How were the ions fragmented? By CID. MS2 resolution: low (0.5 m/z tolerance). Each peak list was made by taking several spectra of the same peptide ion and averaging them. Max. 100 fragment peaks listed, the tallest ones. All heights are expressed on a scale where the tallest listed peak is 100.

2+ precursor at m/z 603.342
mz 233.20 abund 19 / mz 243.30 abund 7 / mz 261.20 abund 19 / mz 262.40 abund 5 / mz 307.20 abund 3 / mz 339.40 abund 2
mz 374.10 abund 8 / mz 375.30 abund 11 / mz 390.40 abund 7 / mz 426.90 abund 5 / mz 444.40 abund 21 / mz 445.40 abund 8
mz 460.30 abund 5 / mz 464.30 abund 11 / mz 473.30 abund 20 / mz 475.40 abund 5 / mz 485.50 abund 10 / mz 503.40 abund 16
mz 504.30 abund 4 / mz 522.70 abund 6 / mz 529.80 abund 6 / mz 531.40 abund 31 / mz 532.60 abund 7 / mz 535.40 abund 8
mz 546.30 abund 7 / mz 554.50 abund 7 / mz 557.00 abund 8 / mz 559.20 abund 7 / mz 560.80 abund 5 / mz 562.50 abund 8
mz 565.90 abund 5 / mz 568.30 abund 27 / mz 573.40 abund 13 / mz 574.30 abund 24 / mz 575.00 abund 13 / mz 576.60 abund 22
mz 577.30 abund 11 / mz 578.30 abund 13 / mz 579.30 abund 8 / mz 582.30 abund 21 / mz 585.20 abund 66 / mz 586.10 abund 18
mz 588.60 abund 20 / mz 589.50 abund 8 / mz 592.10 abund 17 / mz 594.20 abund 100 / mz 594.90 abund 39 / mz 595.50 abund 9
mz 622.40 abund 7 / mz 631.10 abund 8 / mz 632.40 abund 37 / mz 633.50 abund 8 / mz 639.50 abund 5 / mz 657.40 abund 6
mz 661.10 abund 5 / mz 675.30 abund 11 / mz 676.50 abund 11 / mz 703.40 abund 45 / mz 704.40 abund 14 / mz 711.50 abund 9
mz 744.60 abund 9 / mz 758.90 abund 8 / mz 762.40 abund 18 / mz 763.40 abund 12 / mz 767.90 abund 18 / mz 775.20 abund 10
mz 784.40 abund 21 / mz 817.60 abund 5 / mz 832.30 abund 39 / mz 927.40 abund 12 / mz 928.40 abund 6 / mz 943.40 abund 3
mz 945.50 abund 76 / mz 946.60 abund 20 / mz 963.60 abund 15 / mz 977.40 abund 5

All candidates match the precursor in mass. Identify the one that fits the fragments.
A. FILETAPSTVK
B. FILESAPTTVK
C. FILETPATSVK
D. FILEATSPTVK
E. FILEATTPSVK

Option D: FILEATSPTVK. Matched b and y ions stand at 10 for A, 10 for B, 8 for C, 14 for D and 12 for E.

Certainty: 99%
Fragment annotation: precursor-H2O++ 594.20 | y9+ 945.50 | y7+ 703.40 | y8+ 832.30 | y6+ 632.40 | y5+ 531.40 | b5+ 574.30 | y4+ 444.40 | y9++ 473.30 | y9+ 13C 946.60 | b2+ 261.20 | a2+ 233.20 | b7+ 762.40 | b4+ 503.40 | y7+ 13C 704.40 | b6+ 675.30 | y6+ 13C 633.50 | y4+ 13C 445.40 | b2-H2O+ 243.30 | y5+ 13C 532.60 | a5+ 546.30 | y10++ 529.80 | b6-H2O+ 657.40 | a4+ 475.40 | b4+ 13C 504.30